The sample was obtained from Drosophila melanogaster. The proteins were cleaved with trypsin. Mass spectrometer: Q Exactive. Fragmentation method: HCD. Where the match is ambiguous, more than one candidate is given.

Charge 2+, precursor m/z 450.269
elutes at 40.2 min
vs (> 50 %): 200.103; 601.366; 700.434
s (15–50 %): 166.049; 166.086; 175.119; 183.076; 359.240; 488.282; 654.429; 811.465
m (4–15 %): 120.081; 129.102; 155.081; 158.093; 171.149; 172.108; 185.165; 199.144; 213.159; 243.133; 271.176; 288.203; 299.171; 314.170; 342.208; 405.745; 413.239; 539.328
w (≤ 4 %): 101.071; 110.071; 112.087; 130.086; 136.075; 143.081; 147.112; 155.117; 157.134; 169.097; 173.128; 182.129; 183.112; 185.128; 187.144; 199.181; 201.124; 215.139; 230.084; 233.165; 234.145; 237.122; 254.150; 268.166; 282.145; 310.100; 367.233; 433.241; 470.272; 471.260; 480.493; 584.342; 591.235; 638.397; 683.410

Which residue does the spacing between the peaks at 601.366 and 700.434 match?
A gap of 99.068 fits valine (V), residue mass 99.068.

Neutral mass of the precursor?
898.523 Da. Working: subtract the proton mass 1.00728 from the m/z, then multiply by 2.

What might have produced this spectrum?
  AQVIEALR - confident, 99%

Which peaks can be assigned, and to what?
y1 175.119; y2 288.203; y3 359.240; y4 488.282; y5 601.366; y6 700.434; b2 200.103; b3 299.171; y1-NH3 158.093; y4-H2O 470.272; y4-NH3 471.260; y5-NH3 584.342; y6-NH3 683.410; y7-NH3 811.465; y7-H2O^2+ 405.745; b2-NH3 183.076; b3-NH3 282.145; a2 172.108; a3 271.176; internal AL-CO 157.134; internal AL 185.128; internal VI-CO 185.165; internal VI 213.159; internal IE-CO 215.139; internal IE 243.133; internal IEA 314.170; internal VIEA 413.239; imm(Q) 101.071; imm(R-NH3) 112.087

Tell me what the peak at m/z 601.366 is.
Ion y5 is the peak at m/z 601.366: the last 5 residues (IEALR), charge 1+.

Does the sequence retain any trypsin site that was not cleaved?
None present.

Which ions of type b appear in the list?
b2 and b3.

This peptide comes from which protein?
Large ribosomal subunit protein uL16 (RpL10, O61231), residues 146 to 153.